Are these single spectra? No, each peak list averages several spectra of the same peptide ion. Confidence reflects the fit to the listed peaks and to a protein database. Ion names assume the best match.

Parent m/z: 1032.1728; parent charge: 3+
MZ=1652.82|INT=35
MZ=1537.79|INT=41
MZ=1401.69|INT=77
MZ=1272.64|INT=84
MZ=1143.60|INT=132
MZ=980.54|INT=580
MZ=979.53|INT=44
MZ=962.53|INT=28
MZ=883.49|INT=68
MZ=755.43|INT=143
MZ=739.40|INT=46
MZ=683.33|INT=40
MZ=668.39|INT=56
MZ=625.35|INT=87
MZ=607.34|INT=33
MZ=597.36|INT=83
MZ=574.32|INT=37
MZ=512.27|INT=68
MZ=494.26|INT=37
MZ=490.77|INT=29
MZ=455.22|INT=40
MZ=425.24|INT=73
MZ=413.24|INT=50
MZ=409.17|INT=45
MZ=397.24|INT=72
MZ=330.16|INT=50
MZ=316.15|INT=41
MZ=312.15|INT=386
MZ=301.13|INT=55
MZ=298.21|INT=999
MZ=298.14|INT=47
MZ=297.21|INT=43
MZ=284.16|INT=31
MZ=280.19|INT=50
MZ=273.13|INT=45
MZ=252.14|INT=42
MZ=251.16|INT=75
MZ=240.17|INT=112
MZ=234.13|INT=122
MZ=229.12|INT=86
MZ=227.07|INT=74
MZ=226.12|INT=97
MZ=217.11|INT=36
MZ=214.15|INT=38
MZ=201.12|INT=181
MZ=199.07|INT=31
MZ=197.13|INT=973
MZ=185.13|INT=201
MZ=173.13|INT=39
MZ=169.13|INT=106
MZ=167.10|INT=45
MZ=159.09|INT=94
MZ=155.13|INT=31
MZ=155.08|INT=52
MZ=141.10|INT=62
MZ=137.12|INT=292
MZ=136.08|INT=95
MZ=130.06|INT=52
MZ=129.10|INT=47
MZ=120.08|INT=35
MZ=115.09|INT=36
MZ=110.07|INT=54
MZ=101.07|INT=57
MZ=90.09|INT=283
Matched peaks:
574.32 → y4
301.13 → b2-H2O
1272.64 → b10-NH3
101.07 → Q immonium
136.08 → Y immonium
159.09 → W immonium
Putative peptide: [+58.0055]-LM[+15.9949]DLSINKNWIDKEEYPQSAAIDLR[+58.0055]
ID confidence: 55%
Other possibilities: [+58.0055]-LMDLSINKNW[+15.9949]IDKEEYPQSAAIDLR[+58.0055], probability 5%; none of these, probability 40%
Positional isomers that this scan does not fully resolve.

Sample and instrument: This sample is of Escherichia coli origin. For these spectra the fragmentation method was HCD.